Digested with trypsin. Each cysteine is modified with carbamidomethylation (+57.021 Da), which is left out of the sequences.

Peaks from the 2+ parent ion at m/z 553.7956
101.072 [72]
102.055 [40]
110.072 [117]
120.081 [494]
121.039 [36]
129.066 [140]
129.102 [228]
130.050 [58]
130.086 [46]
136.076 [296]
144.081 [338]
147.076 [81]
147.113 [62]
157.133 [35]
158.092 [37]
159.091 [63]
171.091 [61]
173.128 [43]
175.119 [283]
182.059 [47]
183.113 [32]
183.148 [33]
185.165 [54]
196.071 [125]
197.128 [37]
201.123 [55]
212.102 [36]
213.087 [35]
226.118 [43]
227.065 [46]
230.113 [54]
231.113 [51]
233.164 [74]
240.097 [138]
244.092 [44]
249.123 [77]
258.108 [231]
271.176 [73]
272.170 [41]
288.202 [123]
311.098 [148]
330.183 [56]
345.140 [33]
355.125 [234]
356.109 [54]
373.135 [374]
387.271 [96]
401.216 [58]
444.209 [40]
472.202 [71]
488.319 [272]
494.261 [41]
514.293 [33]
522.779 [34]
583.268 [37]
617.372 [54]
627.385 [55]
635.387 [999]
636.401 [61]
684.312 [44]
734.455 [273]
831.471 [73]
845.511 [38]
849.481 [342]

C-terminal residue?
Arginine, written R.

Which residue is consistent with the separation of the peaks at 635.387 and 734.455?
It works out to 99.068, which fits valine (V) (residue mass 99.068).

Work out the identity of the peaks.
y1 at 175.119, y2 at 288.202, y3 at 387.271, y4 at 488.319, y5 at 635.387, y6 at 734.455, y7 at 849.481, b1 at 130.050, b2 at 258.108, b3 at 373.135, b4 at 472.202, y1-NH3 at 158.092, y2-NH3 at 271.176, y5-H2O at 617.372, y7-H2O at 831.471, b2-H2O at 240.097, b3-H2O at 355.125, b3-NH3 at 356.109, a1 at 102.055, a2 at 230.113, a3 at 345.140, a4 at 444.209, int(TV-CO) at 173.128, int(TV-H2O) at 183.113, int(TV) at 201.123, int(FT-H2O) at 231.113, int(QD) at 244.092, int(FT) at 249.123, immonium Q at 101.072, immonium F at 120.081

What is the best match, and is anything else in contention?
(fo)-TQDVFTVIR
Estimated probability: 0.90
Next best: nothing close